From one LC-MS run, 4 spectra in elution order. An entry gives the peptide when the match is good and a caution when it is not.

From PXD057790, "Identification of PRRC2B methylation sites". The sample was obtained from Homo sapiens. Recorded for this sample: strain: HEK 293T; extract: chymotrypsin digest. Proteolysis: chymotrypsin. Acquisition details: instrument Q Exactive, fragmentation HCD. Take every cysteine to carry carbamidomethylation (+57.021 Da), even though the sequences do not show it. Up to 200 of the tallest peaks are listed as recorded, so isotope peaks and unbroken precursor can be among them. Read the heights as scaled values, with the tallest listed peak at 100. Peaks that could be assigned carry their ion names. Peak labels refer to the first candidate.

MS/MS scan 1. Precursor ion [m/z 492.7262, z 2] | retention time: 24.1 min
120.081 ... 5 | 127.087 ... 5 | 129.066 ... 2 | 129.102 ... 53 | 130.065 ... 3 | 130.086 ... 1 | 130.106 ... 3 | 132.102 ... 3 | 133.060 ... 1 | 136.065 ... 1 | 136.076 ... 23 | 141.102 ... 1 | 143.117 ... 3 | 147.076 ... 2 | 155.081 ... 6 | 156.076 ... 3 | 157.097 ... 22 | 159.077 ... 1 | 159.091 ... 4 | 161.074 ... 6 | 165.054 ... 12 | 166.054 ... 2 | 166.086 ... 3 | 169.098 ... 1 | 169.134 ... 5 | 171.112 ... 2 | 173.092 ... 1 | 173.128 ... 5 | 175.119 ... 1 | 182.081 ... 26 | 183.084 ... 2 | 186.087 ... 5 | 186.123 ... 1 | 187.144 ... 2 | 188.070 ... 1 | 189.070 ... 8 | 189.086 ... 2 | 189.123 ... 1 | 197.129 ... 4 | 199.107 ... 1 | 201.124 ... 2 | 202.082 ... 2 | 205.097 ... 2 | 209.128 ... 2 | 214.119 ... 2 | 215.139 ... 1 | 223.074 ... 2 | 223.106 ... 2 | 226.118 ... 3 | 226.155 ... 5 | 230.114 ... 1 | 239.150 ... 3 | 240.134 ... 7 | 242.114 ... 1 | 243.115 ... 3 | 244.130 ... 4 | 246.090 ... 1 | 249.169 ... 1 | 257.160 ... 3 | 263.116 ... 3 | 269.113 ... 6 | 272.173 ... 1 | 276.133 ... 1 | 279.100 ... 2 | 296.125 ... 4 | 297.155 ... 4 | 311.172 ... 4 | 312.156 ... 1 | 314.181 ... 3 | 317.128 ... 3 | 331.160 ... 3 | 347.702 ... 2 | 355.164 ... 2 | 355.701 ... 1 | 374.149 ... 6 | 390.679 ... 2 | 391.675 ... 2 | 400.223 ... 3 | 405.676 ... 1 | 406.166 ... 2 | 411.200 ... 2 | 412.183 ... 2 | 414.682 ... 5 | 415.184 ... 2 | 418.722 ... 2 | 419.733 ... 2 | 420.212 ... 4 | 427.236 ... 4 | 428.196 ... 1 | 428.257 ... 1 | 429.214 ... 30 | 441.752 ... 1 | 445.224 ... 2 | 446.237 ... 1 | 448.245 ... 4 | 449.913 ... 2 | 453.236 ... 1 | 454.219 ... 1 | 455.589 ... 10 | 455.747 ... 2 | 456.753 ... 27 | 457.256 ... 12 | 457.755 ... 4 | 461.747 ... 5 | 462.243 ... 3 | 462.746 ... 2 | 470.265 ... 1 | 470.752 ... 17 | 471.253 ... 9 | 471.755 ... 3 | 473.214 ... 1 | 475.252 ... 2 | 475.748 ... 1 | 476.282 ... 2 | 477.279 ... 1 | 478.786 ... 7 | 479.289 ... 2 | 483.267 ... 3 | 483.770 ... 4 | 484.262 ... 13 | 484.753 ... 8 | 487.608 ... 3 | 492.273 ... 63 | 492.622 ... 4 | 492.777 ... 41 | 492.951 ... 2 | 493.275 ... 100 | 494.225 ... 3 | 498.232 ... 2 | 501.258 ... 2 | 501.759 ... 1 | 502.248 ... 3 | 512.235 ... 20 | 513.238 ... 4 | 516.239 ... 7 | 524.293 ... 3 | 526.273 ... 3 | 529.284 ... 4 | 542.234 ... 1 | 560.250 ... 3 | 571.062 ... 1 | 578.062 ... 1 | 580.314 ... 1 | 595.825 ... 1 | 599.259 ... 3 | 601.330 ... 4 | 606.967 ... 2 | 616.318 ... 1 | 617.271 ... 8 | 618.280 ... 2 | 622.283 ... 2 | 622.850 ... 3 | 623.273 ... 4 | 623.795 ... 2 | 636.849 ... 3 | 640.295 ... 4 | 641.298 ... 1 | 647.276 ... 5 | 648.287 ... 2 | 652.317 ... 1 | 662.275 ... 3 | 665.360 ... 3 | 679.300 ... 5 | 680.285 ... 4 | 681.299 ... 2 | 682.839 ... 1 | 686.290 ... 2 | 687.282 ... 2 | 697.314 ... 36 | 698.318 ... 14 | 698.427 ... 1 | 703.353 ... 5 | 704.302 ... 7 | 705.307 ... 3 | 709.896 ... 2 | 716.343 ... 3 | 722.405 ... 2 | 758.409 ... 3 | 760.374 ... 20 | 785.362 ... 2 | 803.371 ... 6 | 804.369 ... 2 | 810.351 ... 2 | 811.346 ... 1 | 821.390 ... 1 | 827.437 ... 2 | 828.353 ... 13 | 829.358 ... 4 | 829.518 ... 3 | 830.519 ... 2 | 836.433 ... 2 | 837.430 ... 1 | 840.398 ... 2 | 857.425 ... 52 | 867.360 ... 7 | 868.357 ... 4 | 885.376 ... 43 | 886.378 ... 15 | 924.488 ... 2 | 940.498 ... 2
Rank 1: no confident match
Measured neutral mass: 983.438 Da

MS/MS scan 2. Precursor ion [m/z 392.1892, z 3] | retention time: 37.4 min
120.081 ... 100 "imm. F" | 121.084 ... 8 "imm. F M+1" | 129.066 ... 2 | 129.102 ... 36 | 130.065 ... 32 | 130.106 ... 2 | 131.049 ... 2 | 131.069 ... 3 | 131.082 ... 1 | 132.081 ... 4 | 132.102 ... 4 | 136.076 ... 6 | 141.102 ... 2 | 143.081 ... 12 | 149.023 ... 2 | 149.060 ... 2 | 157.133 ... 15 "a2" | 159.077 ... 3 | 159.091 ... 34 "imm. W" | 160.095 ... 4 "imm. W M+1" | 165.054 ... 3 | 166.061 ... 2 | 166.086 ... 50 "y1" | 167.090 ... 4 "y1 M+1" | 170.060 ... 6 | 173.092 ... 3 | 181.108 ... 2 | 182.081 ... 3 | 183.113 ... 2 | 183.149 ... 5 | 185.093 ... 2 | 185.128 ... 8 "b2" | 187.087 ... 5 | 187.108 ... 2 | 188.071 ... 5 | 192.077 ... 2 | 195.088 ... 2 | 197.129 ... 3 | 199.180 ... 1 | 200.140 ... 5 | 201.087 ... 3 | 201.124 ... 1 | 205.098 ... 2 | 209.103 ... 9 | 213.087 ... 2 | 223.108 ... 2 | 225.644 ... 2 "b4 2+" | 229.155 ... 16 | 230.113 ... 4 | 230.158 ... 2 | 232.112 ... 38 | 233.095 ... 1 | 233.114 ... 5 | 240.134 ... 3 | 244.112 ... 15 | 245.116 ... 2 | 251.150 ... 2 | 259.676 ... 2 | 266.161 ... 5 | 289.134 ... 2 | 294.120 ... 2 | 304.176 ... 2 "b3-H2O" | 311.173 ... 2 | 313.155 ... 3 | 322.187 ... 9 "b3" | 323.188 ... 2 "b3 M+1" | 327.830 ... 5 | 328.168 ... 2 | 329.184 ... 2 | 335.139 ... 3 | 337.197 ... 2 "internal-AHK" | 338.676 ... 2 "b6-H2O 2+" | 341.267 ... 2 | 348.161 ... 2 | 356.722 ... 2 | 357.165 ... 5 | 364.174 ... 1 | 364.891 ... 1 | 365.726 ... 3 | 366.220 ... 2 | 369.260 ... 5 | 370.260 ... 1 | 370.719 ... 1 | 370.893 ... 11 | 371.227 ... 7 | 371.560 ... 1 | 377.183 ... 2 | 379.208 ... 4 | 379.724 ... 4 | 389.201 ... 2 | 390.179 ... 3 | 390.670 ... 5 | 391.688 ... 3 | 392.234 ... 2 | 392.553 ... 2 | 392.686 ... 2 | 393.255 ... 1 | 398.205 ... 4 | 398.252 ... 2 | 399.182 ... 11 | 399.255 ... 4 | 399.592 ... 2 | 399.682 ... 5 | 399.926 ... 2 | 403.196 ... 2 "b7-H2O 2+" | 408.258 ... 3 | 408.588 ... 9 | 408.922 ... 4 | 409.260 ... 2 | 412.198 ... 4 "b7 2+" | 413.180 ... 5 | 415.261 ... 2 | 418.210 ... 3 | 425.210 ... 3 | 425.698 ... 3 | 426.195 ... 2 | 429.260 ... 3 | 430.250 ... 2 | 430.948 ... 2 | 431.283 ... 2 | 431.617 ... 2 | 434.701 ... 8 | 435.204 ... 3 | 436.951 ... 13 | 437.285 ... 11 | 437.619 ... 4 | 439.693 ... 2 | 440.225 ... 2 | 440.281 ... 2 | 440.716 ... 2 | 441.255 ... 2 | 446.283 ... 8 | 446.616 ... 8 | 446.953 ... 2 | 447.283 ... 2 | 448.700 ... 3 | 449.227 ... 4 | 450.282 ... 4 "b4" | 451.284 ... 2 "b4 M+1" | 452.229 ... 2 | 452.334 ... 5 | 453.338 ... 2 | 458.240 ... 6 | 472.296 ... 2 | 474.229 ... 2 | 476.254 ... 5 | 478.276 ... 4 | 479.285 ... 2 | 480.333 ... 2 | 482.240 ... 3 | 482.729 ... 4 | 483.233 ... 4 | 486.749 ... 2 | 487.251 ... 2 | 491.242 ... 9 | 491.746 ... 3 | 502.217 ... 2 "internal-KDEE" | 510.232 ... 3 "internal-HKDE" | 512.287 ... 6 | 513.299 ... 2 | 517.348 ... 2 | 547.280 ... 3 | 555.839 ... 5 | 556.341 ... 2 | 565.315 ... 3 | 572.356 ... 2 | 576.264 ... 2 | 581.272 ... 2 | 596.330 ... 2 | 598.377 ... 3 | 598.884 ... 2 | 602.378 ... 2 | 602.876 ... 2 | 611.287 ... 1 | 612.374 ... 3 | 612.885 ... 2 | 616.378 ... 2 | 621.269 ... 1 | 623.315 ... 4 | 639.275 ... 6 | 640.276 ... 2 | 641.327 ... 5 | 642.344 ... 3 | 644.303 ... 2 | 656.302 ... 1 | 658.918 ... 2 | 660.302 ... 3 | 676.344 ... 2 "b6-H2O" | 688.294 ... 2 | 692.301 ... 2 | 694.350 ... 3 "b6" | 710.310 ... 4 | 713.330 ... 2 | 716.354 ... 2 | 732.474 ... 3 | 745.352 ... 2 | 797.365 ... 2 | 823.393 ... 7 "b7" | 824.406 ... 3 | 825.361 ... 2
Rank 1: LAHKDEEWF (confidence 0.95)
PTMs: none
Monoisotopic mass: 1173.5455 Da
Backbone bonds with an ion: 6 of 8
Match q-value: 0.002
Protein: Serrate RNA effector molecule homolog (SRRT, Q9BXP5)
Protein positions: 189-197
Measured neutral mass: 1173.546 Da
Stretches of unproven order: L1-A2, D5-E6

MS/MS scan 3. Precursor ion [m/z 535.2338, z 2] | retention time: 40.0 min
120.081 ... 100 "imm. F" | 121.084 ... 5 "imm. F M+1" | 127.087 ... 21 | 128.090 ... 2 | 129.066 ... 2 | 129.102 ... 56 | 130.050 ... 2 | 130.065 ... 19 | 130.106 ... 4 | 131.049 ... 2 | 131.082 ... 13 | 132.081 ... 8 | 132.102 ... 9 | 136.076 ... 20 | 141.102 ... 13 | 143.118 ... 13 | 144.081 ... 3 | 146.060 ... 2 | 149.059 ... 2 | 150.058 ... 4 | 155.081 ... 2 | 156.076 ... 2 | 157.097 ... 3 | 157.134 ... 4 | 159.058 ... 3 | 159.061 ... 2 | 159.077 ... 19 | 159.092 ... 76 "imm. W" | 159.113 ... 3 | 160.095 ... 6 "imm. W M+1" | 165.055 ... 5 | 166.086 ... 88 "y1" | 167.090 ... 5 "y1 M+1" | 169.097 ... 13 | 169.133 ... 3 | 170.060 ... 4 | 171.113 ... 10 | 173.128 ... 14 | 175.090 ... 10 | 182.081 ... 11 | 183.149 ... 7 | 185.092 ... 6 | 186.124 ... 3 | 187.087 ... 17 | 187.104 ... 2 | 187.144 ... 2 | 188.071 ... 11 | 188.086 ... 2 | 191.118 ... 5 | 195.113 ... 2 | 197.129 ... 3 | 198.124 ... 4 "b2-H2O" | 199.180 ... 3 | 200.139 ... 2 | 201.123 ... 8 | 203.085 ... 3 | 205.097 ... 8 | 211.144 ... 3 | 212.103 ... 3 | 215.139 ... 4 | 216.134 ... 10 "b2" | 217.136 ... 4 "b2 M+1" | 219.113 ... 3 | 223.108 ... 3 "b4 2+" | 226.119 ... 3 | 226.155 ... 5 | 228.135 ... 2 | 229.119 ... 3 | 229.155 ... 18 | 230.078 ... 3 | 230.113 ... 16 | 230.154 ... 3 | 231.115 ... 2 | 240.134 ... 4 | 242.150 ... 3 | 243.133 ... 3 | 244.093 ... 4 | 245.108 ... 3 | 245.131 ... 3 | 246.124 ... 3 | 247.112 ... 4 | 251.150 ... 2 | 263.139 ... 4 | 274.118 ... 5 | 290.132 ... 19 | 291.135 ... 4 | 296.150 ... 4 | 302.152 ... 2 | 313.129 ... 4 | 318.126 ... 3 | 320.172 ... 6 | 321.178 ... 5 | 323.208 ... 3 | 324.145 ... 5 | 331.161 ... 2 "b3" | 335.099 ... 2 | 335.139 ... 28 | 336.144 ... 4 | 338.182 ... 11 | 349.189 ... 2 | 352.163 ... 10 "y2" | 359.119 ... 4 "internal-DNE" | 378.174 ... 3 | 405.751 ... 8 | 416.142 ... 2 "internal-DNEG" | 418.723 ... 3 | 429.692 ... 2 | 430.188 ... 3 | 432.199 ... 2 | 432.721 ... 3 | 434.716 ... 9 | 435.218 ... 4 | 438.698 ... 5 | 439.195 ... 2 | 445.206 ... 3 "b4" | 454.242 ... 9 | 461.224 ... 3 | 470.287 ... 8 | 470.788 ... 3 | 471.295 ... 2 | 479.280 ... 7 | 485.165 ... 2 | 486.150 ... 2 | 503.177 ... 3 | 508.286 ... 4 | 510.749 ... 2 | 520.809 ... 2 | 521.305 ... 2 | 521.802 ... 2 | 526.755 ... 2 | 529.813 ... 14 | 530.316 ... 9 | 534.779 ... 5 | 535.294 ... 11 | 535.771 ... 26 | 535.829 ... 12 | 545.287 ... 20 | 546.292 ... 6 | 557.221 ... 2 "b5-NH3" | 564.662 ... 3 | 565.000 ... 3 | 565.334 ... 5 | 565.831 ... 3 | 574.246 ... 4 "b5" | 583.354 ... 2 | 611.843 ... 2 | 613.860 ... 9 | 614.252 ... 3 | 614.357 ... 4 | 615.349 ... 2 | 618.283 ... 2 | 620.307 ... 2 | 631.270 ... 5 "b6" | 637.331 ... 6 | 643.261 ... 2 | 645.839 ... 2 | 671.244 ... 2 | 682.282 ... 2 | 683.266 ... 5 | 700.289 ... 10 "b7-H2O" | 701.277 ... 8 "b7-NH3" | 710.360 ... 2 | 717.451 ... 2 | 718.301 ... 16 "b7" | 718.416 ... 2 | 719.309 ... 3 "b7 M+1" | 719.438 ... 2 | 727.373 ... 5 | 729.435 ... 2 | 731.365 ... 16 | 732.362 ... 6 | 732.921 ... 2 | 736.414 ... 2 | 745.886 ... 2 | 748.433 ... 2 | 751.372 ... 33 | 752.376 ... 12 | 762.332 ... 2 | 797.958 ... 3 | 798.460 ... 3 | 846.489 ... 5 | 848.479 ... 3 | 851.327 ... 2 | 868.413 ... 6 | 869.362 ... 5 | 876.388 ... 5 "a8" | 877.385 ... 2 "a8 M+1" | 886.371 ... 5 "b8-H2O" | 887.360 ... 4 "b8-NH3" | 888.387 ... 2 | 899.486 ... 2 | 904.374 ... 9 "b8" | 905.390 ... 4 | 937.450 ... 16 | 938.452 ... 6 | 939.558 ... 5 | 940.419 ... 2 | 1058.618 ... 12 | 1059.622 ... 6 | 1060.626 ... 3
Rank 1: SKDNEGSWF (confidence 0.90)
PTMs: none
Monoisotopic mass: 1068.4512 Da
Backbone bonds with an ion: 7 of 8
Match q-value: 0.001
Protein: Protein NipSnap homolog 1 (NIPSNAP1, Q9BPW8)
Protein positions: 36-44
Measured neutral mass: 1068.453 Da
Stretches of unproven order: S1-K2
Apparently also in the isolation window: MWNERLGY, 2+, precursor 534.75. Ions: 182.081 is y1, 318.126 is b2, 508.286 is y4, 637.331 is y5, 751.372 is y6, 937.450 is y7

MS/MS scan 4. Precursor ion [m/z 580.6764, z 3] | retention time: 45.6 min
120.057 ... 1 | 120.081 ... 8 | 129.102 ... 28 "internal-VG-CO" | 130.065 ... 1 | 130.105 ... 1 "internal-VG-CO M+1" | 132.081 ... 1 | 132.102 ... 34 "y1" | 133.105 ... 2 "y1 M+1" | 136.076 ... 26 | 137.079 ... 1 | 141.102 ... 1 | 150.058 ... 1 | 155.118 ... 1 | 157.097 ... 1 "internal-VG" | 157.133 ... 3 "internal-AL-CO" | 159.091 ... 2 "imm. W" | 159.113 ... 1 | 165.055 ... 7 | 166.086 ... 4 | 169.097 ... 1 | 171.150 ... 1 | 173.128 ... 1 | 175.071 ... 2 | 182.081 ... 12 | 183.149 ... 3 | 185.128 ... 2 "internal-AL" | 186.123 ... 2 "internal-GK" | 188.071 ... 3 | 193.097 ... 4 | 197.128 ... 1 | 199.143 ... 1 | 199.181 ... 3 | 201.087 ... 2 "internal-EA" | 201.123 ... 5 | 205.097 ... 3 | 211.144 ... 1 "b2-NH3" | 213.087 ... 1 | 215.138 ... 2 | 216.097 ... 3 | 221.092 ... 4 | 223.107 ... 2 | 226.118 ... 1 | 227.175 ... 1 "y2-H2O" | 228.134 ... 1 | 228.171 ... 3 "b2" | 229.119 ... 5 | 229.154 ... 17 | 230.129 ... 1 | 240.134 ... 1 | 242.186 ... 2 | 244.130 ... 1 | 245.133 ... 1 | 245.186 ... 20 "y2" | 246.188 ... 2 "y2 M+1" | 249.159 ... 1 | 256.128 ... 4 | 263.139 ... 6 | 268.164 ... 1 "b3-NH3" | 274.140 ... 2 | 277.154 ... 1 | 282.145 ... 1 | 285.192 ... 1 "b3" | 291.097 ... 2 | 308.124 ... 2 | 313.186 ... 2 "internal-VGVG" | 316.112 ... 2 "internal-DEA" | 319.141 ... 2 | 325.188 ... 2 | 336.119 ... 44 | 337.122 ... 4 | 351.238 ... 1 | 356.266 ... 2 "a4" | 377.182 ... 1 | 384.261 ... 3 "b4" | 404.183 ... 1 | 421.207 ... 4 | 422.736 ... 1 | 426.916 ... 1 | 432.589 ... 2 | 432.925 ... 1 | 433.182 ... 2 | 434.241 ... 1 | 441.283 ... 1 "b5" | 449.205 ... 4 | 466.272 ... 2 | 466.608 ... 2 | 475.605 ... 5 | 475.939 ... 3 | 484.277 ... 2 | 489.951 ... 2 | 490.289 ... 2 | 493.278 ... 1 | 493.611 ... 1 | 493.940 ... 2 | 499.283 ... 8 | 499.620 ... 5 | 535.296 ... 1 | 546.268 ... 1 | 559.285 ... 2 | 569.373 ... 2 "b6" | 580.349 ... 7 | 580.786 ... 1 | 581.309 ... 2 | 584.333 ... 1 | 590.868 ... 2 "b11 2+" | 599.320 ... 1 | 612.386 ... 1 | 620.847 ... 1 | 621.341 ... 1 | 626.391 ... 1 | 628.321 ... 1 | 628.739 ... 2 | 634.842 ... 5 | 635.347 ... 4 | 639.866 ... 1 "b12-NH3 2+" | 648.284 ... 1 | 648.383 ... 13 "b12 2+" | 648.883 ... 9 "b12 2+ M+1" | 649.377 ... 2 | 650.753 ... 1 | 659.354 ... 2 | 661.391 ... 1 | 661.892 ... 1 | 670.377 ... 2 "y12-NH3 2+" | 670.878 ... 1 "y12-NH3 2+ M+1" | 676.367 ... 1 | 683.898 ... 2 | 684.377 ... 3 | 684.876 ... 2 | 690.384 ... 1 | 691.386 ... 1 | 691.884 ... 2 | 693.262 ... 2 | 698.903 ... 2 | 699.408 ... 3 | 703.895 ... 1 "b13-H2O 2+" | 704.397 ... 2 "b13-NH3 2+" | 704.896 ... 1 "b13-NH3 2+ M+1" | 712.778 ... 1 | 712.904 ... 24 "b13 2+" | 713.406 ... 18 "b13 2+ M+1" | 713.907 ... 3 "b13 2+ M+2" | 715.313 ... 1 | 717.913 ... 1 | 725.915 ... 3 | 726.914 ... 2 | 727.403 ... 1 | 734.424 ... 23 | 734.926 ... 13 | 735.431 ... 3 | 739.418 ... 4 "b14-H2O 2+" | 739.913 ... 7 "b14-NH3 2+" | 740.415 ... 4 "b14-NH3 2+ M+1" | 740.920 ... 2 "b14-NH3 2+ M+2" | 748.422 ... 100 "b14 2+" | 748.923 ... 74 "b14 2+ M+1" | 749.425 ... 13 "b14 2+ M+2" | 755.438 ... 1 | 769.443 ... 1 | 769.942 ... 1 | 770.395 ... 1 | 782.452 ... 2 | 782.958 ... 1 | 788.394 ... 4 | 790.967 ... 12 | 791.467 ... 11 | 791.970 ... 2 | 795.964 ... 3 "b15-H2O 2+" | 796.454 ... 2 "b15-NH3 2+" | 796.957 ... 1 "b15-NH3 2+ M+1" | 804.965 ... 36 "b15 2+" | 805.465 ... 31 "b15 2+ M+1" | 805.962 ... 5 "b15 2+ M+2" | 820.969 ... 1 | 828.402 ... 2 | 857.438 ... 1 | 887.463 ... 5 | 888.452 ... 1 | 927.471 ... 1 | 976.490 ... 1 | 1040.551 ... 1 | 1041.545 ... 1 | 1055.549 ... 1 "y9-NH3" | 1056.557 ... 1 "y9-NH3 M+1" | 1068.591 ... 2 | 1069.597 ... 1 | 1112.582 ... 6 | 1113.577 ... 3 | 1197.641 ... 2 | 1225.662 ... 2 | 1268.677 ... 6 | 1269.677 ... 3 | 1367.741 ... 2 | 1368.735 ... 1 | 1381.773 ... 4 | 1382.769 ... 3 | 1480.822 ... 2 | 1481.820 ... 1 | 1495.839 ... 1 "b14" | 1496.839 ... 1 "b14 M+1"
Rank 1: KVGVGKVIRGWDEALL (confidence 0.98)
PTMs: none
Monoisotopic mass: 1739.0094 Da
Backbone bonds with an ion: 10 of 15
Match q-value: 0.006
Protein: Peptidyl-prolyl cis-trans isomerase FKBP3 (FKBP3, Q00688)
Protein positions: 165-180
Measured neutral mass: 1739.007 Da
Stretches of unproven order: K1-V2, V7-W11